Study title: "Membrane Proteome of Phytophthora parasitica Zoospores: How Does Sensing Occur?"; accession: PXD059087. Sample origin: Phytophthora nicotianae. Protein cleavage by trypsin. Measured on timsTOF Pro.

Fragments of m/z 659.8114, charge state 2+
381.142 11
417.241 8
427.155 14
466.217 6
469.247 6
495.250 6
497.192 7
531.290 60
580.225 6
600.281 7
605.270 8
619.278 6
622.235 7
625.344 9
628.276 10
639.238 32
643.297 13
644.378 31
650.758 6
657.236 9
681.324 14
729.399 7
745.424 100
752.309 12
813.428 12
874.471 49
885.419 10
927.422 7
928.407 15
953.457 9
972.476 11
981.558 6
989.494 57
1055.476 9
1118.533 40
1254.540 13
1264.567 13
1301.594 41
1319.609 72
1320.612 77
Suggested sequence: Q[Deamidated]AEDETLNELR (fairly high) / QAEDETLNELR selected as M+1 (very low)
The extra dalton could be deamidation or an isotope peak.
Elemental formula: C53H87N15O24 | Mass error: +2.6 ppm | Bond coverage: 7 of 10 | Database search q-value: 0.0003
Matched peaks (best match): 417.241 -> y3 | 495.250 -> y8++ | 531.290 -> y4 | 644.378 -> y5 | 657.236 -> b6-H2O | 745.424 -> y6 | 874.471 -> y7 | 972.476 -> y8-NH3 | 989.494 -> y8 | 1118.533 -> y9